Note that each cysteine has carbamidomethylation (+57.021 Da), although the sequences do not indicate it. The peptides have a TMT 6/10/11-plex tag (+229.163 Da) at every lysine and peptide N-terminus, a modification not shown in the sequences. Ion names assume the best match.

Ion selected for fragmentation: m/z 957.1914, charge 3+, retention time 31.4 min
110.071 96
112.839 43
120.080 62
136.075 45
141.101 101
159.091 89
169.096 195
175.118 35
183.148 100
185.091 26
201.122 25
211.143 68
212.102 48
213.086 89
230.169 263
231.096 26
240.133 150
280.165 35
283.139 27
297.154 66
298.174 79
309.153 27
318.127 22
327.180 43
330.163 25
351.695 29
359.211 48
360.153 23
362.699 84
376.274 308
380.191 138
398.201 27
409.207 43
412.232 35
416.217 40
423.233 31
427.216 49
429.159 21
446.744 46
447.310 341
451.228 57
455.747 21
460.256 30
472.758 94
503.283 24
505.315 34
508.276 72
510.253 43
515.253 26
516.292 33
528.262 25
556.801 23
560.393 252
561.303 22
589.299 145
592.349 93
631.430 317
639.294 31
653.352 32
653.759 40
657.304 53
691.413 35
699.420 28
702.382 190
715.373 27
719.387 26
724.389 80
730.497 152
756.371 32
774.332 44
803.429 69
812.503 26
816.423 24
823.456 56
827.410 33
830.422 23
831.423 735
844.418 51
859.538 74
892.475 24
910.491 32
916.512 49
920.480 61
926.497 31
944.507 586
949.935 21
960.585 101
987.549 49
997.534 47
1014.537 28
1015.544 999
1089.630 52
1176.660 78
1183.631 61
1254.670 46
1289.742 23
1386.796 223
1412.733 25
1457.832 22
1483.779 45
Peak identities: 376.274 = y1 +K, 447.310 = y2 +A, 560.393 = y3 +L, 631.430 = y4 +A, 730.497 = y5 +V, 859.538 = y6 +E, 960.585 = y7 +T, 1089.630 = y8 +E, 1176.660 = y9 +S, 1289.742 = y10 +L, 1386.796 = y11 +P, 1457.832 = y12 +A, 359.211 = b1 +E, 460.256 = b2 +T, 589.299 = b3 +E, 702.382 = b4 +L, 831.423 = b5 +E, 944.507 = b6 +L, 1015.544 = b7 +A, 1183.631 = b9 +PA, 1254.670 = b10 +A, 1412.733 = b12 +GT, 1483.779 = b13 +A, 926.497 = b6-H2O, 997.534 = b7-H2O, 561.303 = a3, 803.429 = a5, 916.512 = a6, 987.549 = a7, 141.101 = AP-CO internal, 169.096 = AP internal, 183.148 = PL-CO internal, 201.122 = LS internal, 211.143 = PL internal, 213.086 = TE-H2O internal, 231.096 = TE internal, 240.133 = APA internal, 280.165 = PLS-H2O internal, 297.154 = PAAG internal, 298.174 = PLS internal, 318.127 = SET internal, 330.163 = LSE internal, 398.201 = PAAGT internal, 427.216 = PLSE internal, 528.262 = PLSET internal, 657.304 = PLSETE internal, 230.169 = cleaved tag
Sequence: ETELELAPAAGTAPLSETEVALAK
Estimated probability: 99%
Mods: only the fixed ones
Precursor mass error: -7.5 ppm
Intensity explained: 74%
Bonds covered: 21 of 23
Observed mass: 2868.552 Da
Order not shown by the fragments: P8-A9, G11-T12

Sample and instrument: The digest was prepared with trypsin. Spectra were acquired by HCD fragmentation.